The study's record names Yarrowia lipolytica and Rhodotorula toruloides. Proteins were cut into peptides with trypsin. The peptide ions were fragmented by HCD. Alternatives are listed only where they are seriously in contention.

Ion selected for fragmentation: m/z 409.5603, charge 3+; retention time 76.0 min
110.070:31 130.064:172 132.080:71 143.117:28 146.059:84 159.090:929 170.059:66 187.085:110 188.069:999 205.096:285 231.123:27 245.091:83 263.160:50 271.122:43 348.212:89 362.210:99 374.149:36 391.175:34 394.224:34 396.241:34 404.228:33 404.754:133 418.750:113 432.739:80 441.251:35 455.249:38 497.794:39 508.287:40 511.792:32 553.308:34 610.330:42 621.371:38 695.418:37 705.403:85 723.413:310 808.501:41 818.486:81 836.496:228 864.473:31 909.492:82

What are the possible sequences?
SKHSIGLIWW - 99%

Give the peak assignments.
H immonium: 110.07
W immonium: 159.09
y1-H2O+: 187.09
y1+: 205.10
b7++: 362.21
y2+: 391.18
b8++: 418.75
b9++: 511.79
b5+: 553.31
b6+: 610.33
a7+: 695.42
b7-H2O+: 705.40
b7+: 723.41
a8+: 808.50
b8-H2O+: 818.49
b8+: 836.50

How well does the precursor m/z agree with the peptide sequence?
Computed m/z 409.5609, giving -1.4 ppm error.